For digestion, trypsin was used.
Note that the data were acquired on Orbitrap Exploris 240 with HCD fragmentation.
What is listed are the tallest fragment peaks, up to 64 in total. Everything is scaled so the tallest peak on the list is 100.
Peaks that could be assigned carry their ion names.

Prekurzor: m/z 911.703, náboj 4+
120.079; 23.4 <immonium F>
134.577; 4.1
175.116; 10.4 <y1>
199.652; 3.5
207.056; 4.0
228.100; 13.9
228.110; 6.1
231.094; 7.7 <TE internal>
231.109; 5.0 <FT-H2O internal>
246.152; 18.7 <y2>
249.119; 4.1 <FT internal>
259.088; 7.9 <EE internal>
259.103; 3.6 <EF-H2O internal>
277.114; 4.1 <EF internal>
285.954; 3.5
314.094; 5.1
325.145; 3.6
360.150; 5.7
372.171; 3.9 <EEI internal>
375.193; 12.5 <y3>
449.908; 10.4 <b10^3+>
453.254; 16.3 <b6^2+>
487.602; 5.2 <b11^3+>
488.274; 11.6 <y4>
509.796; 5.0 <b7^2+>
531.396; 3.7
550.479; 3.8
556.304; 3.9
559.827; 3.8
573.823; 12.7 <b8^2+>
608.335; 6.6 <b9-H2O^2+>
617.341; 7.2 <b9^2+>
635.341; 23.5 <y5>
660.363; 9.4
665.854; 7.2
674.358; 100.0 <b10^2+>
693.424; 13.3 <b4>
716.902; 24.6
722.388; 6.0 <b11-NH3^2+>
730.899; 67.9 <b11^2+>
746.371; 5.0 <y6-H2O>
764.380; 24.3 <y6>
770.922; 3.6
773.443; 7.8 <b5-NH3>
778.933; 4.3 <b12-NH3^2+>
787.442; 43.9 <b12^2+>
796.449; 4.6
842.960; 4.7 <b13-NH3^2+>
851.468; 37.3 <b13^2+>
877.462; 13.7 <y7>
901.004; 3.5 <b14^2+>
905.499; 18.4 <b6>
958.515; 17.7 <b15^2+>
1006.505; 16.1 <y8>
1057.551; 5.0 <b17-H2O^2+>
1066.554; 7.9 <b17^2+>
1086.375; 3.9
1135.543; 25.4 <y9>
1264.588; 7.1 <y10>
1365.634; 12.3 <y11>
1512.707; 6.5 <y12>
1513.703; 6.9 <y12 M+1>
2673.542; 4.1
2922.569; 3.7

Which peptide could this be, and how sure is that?
[TMT6plex]-GRLHPDLQSNLLQVDSEFTEEEIEFLEAR
Confidence: 99%

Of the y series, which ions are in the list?
y1, y2, y3, y4, y5, y6, y7, y8, y9, y10, y11 and y12.

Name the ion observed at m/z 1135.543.
m/z 1135.543 = y9; the last 9 residues (EEIEFLEAR), charge 1+.

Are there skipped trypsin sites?
No cut occurred after R2, so the count is 1.